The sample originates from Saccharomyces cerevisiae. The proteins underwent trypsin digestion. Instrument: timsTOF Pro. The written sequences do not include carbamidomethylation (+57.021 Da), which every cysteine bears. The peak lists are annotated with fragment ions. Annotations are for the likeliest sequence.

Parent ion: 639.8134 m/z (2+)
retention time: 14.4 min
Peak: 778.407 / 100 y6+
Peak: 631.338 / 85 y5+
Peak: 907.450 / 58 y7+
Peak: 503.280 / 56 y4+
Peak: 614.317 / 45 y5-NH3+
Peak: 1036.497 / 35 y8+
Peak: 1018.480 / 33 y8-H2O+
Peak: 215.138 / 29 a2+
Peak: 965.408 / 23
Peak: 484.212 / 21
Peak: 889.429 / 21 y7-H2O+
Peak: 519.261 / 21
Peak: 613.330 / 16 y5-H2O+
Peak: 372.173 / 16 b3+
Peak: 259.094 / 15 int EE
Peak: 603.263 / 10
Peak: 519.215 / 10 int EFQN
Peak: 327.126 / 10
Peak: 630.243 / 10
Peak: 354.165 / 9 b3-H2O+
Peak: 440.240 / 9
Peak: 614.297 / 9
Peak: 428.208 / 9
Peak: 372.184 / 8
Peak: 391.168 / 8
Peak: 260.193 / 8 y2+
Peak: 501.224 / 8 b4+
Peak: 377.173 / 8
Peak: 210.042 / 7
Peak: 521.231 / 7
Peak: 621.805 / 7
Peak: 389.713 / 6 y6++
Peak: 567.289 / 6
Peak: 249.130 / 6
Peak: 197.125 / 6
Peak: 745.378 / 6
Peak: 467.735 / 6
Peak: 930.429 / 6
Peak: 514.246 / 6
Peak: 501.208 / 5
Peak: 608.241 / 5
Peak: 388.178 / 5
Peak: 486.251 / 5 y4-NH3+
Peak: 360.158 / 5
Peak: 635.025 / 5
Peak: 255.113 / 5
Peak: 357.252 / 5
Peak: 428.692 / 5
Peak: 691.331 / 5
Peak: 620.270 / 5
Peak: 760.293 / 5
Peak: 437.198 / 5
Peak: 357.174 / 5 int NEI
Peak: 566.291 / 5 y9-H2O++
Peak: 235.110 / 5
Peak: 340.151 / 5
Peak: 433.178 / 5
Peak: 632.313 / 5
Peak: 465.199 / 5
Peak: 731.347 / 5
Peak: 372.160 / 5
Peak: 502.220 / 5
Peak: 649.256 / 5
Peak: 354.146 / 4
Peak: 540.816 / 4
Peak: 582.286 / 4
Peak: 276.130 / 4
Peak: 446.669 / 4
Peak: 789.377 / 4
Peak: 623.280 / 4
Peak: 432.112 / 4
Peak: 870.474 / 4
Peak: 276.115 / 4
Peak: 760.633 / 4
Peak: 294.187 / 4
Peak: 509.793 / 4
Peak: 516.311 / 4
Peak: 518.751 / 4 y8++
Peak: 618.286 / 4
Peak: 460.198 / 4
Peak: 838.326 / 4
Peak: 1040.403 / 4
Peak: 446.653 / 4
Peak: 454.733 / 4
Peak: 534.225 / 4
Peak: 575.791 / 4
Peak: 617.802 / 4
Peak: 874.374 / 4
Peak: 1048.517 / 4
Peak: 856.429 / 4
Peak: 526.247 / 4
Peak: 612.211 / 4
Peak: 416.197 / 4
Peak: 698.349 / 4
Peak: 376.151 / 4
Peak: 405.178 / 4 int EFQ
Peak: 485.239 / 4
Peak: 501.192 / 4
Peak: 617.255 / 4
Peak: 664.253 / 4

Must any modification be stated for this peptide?
Modifications to report: none.

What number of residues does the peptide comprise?
Its length is 10 residues.

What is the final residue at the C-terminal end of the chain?
K (lysine).

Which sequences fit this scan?
ELEEFQNEIK (confidence 99%)